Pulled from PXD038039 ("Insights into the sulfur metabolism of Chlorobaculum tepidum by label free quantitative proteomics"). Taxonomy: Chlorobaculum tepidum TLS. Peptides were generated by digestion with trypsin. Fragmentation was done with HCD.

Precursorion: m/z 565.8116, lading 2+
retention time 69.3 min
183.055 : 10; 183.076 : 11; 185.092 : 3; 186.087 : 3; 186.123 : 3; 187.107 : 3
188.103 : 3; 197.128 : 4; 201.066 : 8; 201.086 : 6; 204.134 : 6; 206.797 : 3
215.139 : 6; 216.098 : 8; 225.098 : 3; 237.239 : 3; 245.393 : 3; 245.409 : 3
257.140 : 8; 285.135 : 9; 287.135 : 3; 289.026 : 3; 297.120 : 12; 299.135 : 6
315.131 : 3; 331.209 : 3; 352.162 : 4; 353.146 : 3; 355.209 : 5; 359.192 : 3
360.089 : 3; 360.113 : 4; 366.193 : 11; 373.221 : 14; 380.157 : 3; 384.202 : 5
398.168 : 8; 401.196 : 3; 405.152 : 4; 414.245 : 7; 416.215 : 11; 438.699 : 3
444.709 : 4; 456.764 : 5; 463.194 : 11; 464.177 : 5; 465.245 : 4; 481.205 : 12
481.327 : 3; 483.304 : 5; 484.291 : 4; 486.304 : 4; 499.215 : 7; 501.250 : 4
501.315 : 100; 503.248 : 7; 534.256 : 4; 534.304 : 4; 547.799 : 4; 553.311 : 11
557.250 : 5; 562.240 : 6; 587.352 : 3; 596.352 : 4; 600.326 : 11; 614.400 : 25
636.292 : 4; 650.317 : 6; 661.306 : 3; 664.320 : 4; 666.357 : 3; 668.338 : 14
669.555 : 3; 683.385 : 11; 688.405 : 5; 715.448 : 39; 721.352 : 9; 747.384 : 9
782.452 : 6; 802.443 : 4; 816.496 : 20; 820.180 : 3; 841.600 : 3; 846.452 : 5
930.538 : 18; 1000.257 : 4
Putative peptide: EANTTIPTRK (confidence 99%)
Elemental formula: C47H83N15O17; Monoisotopic mass: 1129.6091 Da; Share of listed intensity explained: 46%; Backbone bonds with an ion: 5 of 9; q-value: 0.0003; Taxon: Chlorobaculum tepidum
Fragment ions:
501.315 → y4
614.400 → y5
715.448 → y6
816.496 → y7
930.538 → y8
201.086 → b2
315.131 → b3
483.304 → y4-H2O
484.291 → y4-NH3
456.764 → y8-H2O 2+
183.076 → b2-H2O
297.120 → b3-H2O
398.168 → b4-H2O
499.215 → b5-H2O
287.135 → a3
186.087 → int(AN)
188.103 → int(NT-CO)
197.128 → int(TI-H2O)
215.139 → int(TI)
216.098 → int(NT)
355.209 → int(PTR)